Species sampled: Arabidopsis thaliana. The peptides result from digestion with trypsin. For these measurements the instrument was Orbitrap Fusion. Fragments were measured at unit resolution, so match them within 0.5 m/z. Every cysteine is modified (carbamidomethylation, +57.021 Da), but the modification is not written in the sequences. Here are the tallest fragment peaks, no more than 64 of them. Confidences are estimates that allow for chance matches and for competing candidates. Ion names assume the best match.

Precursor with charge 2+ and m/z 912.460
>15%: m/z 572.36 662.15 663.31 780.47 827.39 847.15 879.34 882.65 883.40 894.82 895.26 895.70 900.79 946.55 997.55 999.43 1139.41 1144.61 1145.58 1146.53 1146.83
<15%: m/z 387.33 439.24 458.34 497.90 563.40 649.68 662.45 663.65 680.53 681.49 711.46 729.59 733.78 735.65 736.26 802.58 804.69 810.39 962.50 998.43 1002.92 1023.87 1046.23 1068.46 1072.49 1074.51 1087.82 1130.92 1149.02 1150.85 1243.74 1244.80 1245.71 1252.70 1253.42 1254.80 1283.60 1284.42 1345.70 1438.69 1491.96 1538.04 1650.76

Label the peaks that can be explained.
387.33 -> y(3) +VLR, 458.34 -> y(4) +A, 572.36 -> y(5) +N, 882.65 -> y(7) +FY, 997.55 -> y(8) +D, 1144.61 -> y(9) +F, 1243.74 -> y(10) +V, 1491.96 -> y(12) +FT, 827.39 -> b(7), 1252.70 -> b(10) +DFY, 662.45 -> b(6)-H2O, 1072.49 -> b(9)-NH3, 810.39 -> b(7)-NH3 or y(13) 2+, 998.43 -> y(8) iso1, 1145.58 -> y(9) iso1

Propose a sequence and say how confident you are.
GFQFTVFDFYNAVLR
Conf.: secure, 99%

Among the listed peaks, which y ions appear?
y3, y4, y5, y7, y8, y9, y10 and y12.

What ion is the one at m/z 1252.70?
The peak at m/z 1252.70 belongs to b(10), i.e. the first 10 residues (GFQFTVFDFY), charge 1+.